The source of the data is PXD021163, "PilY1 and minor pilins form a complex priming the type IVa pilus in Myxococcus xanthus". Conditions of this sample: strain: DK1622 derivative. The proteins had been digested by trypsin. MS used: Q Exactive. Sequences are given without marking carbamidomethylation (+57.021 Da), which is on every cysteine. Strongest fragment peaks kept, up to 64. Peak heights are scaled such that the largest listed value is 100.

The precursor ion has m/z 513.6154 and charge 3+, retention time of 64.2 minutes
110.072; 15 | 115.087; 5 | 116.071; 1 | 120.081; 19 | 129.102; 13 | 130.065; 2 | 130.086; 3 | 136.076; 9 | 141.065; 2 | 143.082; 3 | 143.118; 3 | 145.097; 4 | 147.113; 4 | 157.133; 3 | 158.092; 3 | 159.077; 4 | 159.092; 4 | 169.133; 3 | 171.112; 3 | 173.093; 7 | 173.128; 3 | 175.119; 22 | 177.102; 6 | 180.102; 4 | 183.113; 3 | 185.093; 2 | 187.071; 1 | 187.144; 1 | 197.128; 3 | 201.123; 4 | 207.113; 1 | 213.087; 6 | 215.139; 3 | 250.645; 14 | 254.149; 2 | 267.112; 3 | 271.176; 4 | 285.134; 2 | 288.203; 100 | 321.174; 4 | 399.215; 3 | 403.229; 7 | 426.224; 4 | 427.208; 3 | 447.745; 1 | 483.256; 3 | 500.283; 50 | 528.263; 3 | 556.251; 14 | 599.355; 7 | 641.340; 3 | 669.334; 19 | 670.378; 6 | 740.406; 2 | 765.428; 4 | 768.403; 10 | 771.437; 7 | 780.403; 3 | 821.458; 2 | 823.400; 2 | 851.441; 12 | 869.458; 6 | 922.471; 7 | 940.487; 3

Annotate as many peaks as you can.
110.072 H immonium, 115.087 a2, 120.081 F immonium, 143.082 b2, 143.118 int(AV-CO), 145.097 int(TA-CO), 158.092 y1-NH3, 169.133 int(VP-CO), 171.112 int(AV), 173.093 int(TA), 173.128 int(VT-CO), 175.119 y1, 183.113 int(VT-H2O), 185.093 int(PD-CO), 197.128 int(VP), 201.123 int(VT), 213.087 int(PD), 250.645 y4²⁺, 271.176 y2-NH3, 285.134 int(FH), 288.203 y2, 399.215 a4, 403.229 y3, 426.224 b8-H2O²⁺, 427.208 b4, 483.256 y4-NH3, 500.283 y4, 556.251 b5, 599.355 y5, 641.340 a6, 669.334 b6, 740.406 a7, 768.403 b7, 771.437 y7, 851.441 b8-H2O, 869.458 b8, 922.471 b9-H2O, 940.487 b9

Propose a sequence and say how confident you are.
  AAFHELVTAVPDIR 0.99

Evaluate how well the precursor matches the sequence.
From the calculated m/z, 513.6157, an error of -0.6 ppm follows.

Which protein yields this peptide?
Cyclic nucleotide-binding domain protein (MXAN_2521, Q1D9D3), residues 400 to 413.

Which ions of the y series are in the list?
y1, y2, y3, y4, y5 and y7.